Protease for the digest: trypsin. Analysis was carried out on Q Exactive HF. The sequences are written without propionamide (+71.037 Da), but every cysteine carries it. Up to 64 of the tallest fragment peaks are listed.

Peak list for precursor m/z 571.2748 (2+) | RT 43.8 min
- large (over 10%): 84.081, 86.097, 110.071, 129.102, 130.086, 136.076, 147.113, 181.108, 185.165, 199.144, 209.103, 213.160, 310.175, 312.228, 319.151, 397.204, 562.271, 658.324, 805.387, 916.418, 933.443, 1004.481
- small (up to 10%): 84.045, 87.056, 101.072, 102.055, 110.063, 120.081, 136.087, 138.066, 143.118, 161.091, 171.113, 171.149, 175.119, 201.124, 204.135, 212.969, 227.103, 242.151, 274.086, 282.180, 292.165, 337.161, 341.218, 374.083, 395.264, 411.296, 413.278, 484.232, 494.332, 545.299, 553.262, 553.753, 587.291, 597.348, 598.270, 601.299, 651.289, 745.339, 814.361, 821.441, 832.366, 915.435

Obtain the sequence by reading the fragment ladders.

Precursor at m/z 571.2748 and 2+, hence neutral mass 1140.535 Da.

Take water plus a proton (19.018) as the start and read the y series from the C-terminus:
y1 147.113: +128.095 = K
y2 310.175: +163.062 = Y
y3 397.204: +87.029 = S
y5 601.299: +204.095 = tentatively F + G, order unknown
y6 658.324: +57.025 = G
y7 805.387: +147.063 = F
y8 933.443: +128.056 = Q
y9 1004.481: +71.038 = A
From the last y ion up to MH+: 137.06 = H

b series, read from the N-terminus, beginning at a proton (1.007):
b2 209.103: +208.096 = tentatively A + H, order unknown
b3 337.161: +128.058 = Q
b4 484.232: +147.071 = F
b? 598.270: +114.038 = a mass that would fit N, or G + G
b? 745.339: +147.069 = F
b? 832.366: +87.027 = S
Taking water and the last b ion from MH+ leaves 291.17 = tentatively K + Y, order unknown

Between the cleavages of b 598.270 and y 601.299, by the precursor mass: 57.02 = G

Spectrum assigned to HAQFGGFSYK (calc. 1140.535 Da).

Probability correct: 0.99
What each peak is: 147.113 (y1), 310.175 (y2), 397.204 (y3), 601.299 (y5), 658.324 (y6), 805.387 (y7), 933.443 (y8), 1004.481 (y9), 209.103 (b2), 337.161 (b3), 484.232 (b4), 598.270 (b6), 745.339 (b7), 832.366 (b8), 129.102 (y1-H2O), 130.086 (y1-NH3), 292.165 (y2-H2O), 915.435 (y8-H2O), 916.418 (y8-NH3), 319.151 (b3-H2O), 814.361 (b8-H2O), 181.108 (a2), 562.271 (precursor-H2O++), 84.045 (imm. Q-NH3), 84.081 (imm. K-NH3), 101.072 (imm. Q), 110.071 (imm. H), 120.081 (imm. F), 136.076 (imm. Y)